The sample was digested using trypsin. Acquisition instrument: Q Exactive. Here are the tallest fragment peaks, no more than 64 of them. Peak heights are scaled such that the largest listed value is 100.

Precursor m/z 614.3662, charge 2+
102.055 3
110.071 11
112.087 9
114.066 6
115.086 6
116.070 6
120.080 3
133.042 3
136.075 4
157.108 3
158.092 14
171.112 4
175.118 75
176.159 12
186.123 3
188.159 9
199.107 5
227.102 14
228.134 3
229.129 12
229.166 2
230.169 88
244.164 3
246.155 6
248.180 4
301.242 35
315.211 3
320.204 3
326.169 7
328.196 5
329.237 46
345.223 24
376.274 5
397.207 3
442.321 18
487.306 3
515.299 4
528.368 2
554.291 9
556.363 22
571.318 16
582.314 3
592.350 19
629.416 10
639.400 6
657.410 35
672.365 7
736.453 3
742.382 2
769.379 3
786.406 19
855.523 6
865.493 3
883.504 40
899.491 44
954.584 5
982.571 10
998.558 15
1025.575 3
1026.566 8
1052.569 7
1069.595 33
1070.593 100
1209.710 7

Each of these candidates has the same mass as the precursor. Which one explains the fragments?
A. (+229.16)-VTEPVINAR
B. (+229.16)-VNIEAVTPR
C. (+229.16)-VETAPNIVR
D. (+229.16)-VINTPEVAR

D = (+229.16)-VINTPEVAR.

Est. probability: 0.99
Fragment assignments: Imm-E (102.055); Imm-R-NH3 (112.087); y1-H2O (157.108); y1-NH3 (158.092); int VA (171.112); y1 (175.118); int TP (199.107); int PE (227.102); int IN (228.134); y2-NH3 (229.129); whole tag (230.169); y2 (246.155); a1 (301.242); int PEV (326.169); y3-NH3 (328.196); b1 (329.237); y3 (345.223); int PEVA (397.207); b2 (442.321); a3 (528.368); y5-NH3 (554.291); b3 (556.363); y5 (571.318); a4 (629.416); b4-H2O (639.400); b4 (657.410); y6 (672.365); b5-H2O (736.453); y7-NH3 (769.379); y7 (786.406); b6-H2O (865.493); b6 (883.504); y8 (899.491); a7 (954.584); b7 (982.571)